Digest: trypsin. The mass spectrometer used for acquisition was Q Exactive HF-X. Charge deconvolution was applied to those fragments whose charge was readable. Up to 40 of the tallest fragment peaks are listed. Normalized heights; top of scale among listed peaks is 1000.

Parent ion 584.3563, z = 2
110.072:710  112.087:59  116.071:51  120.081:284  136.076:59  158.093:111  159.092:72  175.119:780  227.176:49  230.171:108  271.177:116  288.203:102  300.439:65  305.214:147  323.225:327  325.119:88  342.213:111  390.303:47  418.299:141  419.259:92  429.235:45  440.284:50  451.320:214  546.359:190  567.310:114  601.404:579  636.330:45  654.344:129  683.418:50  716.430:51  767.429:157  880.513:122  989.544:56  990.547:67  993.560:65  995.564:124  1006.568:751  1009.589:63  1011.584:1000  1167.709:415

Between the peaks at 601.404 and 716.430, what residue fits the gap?
The gap is 115.026, which matches aspartate (D), residue mass 115.027.

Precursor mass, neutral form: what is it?
In daltons, 1166.698, from (m/z − 1.00728) × 2.

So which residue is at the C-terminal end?
Arginine (R)

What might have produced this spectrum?
(tmtpro)-FDSLLLR
Match probability: 0.99
Could also be: none found

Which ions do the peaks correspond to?
175.119 is y1 | 288.203 is y2 | 601.404 is y5 | 716.430 is y6 | 567.310 is b2 | 654.344 is b3 | 767.429 is b4 | 880.513 is b5 | 158.093 is y1-NH3 | 271.177 is y2-NH3 | 636.330 is b3-H2O | 1167.709 is parent | 429.235 is internal DSLL | 112.087 is R-NH3 immonium | 120.081 is F immonium | 305.214 is intact tag

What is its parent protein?
Zinc finger CCCH-type with G patch domain-containing protein (ZGPAT, Q8N5A5), residues 250 to 256.

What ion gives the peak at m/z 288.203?
Assignment for m/z 288.203: y2, i.e. the last 2 residues (LR), charge 1+.

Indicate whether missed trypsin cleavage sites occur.
It has none.

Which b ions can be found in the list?
b2, b3, b4 and b5.